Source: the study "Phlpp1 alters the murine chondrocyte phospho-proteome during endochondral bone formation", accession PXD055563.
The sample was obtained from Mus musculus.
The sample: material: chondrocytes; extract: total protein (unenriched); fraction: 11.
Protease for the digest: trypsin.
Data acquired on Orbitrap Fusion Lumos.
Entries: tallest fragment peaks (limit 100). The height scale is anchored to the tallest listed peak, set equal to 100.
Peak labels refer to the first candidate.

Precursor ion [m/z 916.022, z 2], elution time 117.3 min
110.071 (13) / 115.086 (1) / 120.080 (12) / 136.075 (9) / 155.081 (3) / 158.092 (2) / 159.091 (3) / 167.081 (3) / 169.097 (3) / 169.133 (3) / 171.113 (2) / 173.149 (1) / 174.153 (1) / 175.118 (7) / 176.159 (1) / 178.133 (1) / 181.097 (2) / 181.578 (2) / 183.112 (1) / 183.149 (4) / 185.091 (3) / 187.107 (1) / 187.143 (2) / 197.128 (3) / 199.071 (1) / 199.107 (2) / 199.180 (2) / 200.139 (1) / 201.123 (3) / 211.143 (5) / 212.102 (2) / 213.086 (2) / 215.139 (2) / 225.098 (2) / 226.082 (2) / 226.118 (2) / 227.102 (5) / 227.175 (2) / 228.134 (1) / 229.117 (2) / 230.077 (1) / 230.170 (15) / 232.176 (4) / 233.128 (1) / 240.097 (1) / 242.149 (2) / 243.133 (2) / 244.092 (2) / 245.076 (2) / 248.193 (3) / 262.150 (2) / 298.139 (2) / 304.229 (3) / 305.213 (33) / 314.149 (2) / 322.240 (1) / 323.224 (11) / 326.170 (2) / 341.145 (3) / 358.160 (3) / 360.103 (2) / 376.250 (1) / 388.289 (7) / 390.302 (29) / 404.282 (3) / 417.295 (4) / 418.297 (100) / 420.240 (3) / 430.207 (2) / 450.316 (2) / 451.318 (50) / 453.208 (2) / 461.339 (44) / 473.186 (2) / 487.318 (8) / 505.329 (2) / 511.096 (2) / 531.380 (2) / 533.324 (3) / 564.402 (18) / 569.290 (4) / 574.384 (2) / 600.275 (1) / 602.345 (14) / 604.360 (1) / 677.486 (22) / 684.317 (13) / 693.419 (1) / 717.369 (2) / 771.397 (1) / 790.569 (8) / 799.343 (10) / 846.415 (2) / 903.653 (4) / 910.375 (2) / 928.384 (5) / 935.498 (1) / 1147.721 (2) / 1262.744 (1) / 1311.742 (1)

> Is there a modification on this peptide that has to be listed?
Yes, a TMTpro tag on the N-terminus, trioxidation on C2 and a TMTpro tag on K10.

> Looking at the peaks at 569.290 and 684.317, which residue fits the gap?
Gap of 115.027 observed, consistent with residue mass 115.027 for aspartate (D).

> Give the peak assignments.
199.180 (internal LI-CO), 215.139 (internal EL-CO), 227.175 (internal LI), 243.133 (internal EL), 245.076 (internal DE), 305.213 (tag ion), 358.160 (internal DEL), 360.103 (internal DDE), 390.302 (a1), 418.297 (b1), 451.318 (y1), 473.186 (internal DDEL), 511.096 (internal C[Trioxidation]DDE), 564.402 (y2), 569.290 (b2), 677.486 (y3), 684.317 (b3), 790.569 (y4), 799.343 (b4), 903.653 (y5), 910.375 (b5-H2O), 928.384 (b5), 1147.721 (y7), 1262.744 (y8)

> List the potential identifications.
[TMTpro]-IC[Trioxidation]DDELILIK[TMTpro]
Probability correct: 0.90

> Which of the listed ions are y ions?
y1, y2, y3, y4, y5, y7 and y8.

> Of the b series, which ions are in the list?
b1, b2, b3, b4 and b5.

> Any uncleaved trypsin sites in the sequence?
No site was missed.